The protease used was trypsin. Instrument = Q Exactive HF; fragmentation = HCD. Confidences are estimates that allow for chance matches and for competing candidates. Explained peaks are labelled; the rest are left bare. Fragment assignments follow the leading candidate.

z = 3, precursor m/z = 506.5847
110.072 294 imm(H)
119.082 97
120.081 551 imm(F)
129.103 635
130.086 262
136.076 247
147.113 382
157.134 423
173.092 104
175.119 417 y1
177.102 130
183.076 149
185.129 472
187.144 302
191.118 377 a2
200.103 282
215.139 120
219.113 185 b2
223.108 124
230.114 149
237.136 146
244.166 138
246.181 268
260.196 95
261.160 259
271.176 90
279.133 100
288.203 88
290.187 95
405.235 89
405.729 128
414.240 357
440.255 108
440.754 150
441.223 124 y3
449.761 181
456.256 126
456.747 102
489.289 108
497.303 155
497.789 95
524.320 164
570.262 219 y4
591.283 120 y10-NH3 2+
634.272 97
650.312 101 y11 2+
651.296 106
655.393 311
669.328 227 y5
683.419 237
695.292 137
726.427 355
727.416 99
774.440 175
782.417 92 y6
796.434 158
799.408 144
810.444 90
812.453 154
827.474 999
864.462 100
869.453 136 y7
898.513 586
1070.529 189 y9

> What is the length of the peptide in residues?
13 residues in total.

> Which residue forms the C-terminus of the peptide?
It is arginine (R).

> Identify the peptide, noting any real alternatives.
* AFTQNSSLVEHER (prob. 0.99)

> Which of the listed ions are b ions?
b2.

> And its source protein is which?
Zinc finger protein 501 (ZNF501, Q96CX3), residues 198 to 210.

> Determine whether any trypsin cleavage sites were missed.
Missed cleavages: none.